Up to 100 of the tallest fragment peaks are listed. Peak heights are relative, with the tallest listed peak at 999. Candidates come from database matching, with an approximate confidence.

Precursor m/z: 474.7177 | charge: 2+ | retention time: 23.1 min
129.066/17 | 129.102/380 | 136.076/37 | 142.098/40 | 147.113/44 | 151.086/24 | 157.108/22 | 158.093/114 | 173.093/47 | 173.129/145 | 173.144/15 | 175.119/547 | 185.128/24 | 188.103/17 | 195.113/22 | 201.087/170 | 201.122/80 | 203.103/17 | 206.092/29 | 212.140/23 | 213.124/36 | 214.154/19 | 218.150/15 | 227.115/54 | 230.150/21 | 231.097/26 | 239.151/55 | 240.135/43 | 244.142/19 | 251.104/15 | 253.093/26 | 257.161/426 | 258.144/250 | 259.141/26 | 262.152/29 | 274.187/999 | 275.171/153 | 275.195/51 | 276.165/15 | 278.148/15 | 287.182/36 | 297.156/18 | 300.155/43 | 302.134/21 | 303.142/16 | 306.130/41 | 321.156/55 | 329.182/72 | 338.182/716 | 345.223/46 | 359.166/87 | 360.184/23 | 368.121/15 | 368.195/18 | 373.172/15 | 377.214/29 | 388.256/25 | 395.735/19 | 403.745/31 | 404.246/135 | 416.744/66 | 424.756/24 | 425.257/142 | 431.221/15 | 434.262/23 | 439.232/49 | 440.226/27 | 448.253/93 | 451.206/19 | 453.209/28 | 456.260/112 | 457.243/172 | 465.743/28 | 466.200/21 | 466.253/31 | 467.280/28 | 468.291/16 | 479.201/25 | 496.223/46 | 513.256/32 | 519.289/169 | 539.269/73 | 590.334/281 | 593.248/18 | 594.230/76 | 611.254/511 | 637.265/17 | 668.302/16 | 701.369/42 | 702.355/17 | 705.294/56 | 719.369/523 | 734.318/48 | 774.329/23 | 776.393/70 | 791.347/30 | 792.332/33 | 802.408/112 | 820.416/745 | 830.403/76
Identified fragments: 136.076 (imm. Y) | 157.108 (y1-18) | 158.093 (y1-17) | 175.119 (y1) | 227.115 (b2-17) | 244.142 (b2) | 306.130 (b5^2+) | 321.156 (y2-17) | 338.182 (y2) | 359.166 (b3) | 368.121 (internal-DHD) | 453.209 (y3) | 466.200 (p-17^2+) | 479.201 (b4-17) | 496.223 (b4) | 593.248 (b5-18) | 594.230 (b5-17) | 611.254 (b5) | 705.294 (y5)
Putative peptide: SRDHDYR
Reliability: near certain, 98%
Not ruled out: none
Modifications: none
Chemical formula: C38H57N15O14
Calculated mass: 947.4209 Da
Share of listed intensity explained: 26%
Cleavages seen: 5 of 6
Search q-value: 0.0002
Protein's organism: Homo sapiens
Measured neutral mass: 947.421 Da

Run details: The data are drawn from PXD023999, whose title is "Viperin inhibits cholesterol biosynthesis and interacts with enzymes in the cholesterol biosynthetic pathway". The sample derives from Homo sapiens. Sample conditions: strain: HEK293T; material: cells; genotype: 3x-FLAG-viperin overexpression; treatment: anti-FLAG pull-down; extract: anti-FLAG immunoprecipitation. Protease for the digest: trypsin. The instrument in this experiment was Orbitrap Fusion; ions were fragmented by HCD.